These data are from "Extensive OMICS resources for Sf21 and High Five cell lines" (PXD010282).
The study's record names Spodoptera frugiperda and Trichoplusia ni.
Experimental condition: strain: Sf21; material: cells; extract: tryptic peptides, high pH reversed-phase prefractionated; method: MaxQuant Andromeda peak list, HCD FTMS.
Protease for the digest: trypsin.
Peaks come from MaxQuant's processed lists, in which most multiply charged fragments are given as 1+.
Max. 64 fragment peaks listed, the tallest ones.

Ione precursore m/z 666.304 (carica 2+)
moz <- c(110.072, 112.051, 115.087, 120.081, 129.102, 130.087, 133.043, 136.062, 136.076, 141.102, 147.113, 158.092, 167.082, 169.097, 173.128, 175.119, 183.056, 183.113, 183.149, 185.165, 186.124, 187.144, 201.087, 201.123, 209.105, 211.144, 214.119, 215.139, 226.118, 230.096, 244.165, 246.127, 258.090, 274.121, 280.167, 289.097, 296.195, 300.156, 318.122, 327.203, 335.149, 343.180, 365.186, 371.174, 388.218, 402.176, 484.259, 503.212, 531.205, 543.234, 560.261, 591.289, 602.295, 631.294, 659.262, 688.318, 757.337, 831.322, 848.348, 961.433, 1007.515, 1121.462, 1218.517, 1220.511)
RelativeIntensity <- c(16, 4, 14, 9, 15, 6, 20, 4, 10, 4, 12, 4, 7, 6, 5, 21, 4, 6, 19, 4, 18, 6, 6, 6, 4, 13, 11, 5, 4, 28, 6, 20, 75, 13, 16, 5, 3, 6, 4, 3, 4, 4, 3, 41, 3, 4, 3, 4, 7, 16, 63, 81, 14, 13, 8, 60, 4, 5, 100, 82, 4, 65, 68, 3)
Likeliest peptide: IPC(cam)LC(cam)GAPQC(cam)R, very high, 99%
Modifications: carbamidomethylation on C3, carbamidomethylation on C5 and carbamidomethylation on C10 | Formula: C53H90N18O16S3 | Theoretical neutral mass: 1330.5944 Da | Share of listed intensity explained: 70% | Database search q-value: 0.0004 | Order not shown by the fragments: P8-Q9
Identified fragments:
175.119  y1
335.149  y2
560.261  y4
631.294  y5
688.318  y6
848.348  y7
961.433  y8
1121.462  y9
1218.517  y10
211.144  b2
371.174  b3
484.259  b4
158.092  y1-NH3
318.122  y2-NH3
543.234  y4-NH3
831.322  y7-NH3
183.149  a2
343.180  a3
141.102  int AP-CO
169.097  int AP
226.118  int PQ
230.096  int PC(cam)-CO
246.127  int C(cam)L-CO
258.090  int PC(cam)
274.121  int C(cam)L
289.097  int QC(cam)
531.205  int PC(cam)LC(cam)
659.262  int PC(cam)LC(cam)GA
133.043  imm. C(cam)